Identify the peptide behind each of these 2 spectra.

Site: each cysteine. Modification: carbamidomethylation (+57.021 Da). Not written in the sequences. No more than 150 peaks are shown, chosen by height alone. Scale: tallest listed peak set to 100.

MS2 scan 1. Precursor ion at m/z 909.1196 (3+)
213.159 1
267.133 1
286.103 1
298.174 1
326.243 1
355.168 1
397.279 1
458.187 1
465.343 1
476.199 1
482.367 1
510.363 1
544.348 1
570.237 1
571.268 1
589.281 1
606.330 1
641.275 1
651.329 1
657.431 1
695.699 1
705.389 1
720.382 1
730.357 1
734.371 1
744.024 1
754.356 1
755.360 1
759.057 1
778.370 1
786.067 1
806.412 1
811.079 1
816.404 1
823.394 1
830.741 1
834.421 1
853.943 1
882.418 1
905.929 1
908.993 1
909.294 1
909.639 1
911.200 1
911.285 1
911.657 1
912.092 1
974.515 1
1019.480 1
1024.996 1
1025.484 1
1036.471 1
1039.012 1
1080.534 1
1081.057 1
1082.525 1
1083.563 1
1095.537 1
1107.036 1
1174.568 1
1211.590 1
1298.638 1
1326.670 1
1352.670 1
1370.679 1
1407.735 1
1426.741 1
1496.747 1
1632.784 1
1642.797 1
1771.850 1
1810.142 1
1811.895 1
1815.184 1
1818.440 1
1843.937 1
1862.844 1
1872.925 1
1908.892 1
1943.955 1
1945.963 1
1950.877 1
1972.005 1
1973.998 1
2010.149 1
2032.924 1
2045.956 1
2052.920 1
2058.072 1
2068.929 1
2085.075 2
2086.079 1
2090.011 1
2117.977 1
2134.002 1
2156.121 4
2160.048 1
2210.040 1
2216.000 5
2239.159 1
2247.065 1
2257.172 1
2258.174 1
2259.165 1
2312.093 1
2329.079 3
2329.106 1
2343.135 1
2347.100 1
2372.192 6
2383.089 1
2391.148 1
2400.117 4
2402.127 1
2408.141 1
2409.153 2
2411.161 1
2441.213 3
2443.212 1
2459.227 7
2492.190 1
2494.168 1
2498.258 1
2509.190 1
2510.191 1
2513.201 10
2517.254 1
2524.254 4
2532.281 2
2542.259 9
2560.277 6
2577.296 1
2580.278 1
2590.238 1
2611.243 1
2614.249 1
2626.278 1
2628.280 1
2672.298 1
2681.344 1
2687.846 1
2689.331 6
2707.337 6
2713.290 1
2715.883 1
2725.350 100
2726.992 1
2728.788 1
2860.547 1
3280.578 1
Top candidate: VLLALFCHEPCRPLHQLATDSTF
Match confidence: confident, 99%
Competing matches: none found
Backbone bonds with an ion: 19 of 22 | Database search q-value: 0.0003 | Protein's organism: Mus musculus | Peptide ends: one end was not made by the enzyme
Peak identities: 213.159 is b2; 267.133 is y2; 326.243 is b3; 397.279 is b4; 482.367 is a5; 510.363 is b5; 570.237 is y5; 641.275 is y6; 657.431 is b6; 754.356 is y7; 853.943 is b14 2+; 882.418 is y8; 1019.480 is y9; 1083.563 is b9; 1496.747 is b12; 1642.797 is y14; 1771.850 is y15; 1843.937 is b15; 1908.892 is y16; 1972.005 is b16; 2068.929 is y17; 2085.075 is b17; 2086.079 is b17 13C; 2156.121 is b18; 2216.000 is y18; 2239.159 is b19-H2O; 2257.172 is b19; 2258.174 is b19 13C; 2259.165 is b19 13C2; 2329.079 is y19; 2372.192 is b20; 2383.089 is y20-NH3; 2400.117 is y20; 2441.213 is b21-H2O; 2459.227 is b21; 2513.201 is y21; 2532.281 is a22; 2542.259 is b22-H2O; 2560.277 is b22; 2626.278 is y22; 2725.350 is p

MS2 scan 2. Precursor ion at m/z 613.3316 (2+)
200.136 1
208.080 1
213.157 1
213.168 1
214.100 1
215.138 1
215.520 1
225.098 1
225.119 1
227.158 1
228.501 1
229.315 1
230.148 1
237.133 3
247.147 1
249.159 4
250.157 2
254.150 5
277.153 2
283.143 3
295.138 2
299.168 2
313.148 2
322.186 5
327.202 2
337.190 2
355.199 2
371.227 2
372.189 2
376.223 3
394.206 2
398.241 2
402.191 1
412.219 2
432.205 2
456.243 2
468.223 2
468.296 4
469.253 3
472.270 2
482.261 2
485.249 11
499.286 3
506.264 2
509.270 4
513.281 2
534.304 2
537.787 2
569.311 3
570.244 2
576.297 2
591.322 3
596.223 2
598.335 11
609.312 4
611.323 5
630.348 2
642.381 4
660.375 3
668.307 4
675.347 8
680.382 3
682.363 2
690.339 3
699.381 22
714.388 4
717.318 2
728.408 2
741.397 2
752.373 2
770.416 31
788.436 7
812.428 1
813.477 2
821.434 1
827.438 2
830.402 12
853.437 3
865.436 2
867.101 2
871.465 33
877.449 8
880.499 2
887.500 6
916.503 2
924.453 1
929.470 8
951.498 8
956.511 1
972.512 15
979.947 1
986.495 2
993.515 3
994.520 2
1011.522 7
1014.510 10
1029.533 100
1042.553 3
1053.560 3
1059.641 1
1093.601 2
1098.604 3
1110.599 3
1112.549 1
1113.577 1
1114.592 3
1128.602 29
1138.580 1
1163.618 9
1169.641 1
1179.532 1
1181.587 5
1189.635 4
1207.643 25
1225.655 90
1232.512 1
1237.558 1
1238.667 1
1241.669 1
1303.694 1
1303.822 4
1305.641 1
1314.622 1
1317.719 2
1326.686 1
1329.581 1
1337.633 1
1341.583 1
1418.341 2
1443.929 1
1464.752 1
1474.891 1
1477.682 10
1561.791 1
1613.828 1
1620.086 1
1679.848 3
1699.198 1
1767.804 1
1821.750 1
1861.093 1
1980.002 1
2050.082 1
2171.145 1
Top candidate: PVGTTATLYFR
Match confidence: confident, 99%
Competing matches: none found
Backbone bonds with an ion: 9 of 10 | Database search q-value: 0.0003 | Protein's organism: Mus musculus | Peptide ends: one end was not made by the enzyme
Peak identities: 215.138 is internal TL; 249.159 is internal LY-CO; 254.150 is b3; 277.153 is internal LY; 322.186 is y2; 327.202 is a4; 337.190 is b4-H2O; 355.199 is b4; 456.243 is b5; 468.223 is y3-NH3; 485.249 is y3; 506.264 is y9-H2O 2+; 509.270 is b6-H2O; 598.335 is y4; 699.381 is y5; 770.416 is y6; 871.465 is y7; 972.512 is y8; 1011.522 is y9-H2O; 1029.533 is y9; 1110.599 is y10-H2O; 1128.602 is y10; 1225.655 is p

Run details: The sample derives from Mus musculus. The proteins underwent trypsin digestion. Acquisition instrument: timsTOF Pro. Processing: isotope clusters collapsed and converted to charge 1; other peaks left as measured.